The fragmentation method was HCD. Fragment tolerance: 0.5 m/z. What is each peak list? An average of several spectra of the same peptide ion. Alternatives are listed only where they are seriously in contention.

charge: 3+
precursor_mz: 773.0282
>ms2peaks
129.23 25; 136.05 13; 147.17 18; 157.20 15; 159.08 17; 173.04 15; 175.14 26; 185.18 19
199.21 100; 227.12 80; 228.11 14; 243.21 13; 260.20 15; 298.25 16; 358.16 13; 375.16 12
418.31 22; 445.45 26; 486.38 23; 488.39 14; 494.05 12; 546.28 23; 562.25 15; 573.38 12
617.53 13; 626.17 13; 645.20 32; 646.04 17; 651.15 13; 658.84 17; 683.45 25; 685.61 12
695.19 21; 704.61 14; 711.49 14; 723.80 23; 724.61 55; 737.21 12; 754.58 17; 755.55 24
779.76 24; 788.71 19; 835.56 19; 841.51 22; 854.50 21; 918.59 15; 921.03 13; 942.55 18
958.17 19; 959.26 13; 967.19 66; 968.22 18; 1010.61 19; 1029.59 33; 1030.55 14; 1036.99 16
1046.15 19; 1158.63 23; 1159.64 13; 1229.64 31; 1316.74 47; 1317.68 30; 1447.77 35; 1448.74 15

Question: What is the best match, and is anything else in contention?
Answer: LIASPEMQMSAESTSAHQGWR
Probability: 99%

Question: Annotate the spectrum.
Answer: 157.20 is y(1)-H2O, 159.08 is W immonium, 175.14 is y(1), 199.21 is a(2), 227.12 is b(2), 298.25 is b(3), 418.31 is y(3), 546.28 is y(4), 645.20 is b(12)++ or y(17)+++, 658.84 is y(12)++, 683.45 is y(5), 724.61 is y(13)++, 754.58 is y(6), 788.71 is y(14)++, 841.51 is y(7), 918.59 is y(16)++, 942.55 is y(8), 958.17 is y(17)-H2O++, 967.19 is y(17)++, 1010.61 is y(18)++, 1029.59 is y(9), 1030.55 is y(9) isotope, 1046.15 is y(19)++, 1158.63 is y(10), 1229.64 is y(11), 1316.74 is y(12), 1317.68 is y(12) isotope, 1447.77 is y(13), 1448.74 is y(13) isotope

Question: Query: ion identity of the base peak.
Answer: The identity of the m/z 199.21 peak is a(2): the first 2 residues (LI), charge 1+, minus CO.

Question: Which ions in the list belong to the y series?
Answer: y1, y3, y4, y5, y6, y7, y8, y9, y10, y11, y12, y13, y14, y16, y17, y18 and y19.

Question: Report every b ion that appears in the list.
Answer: b2 and b3.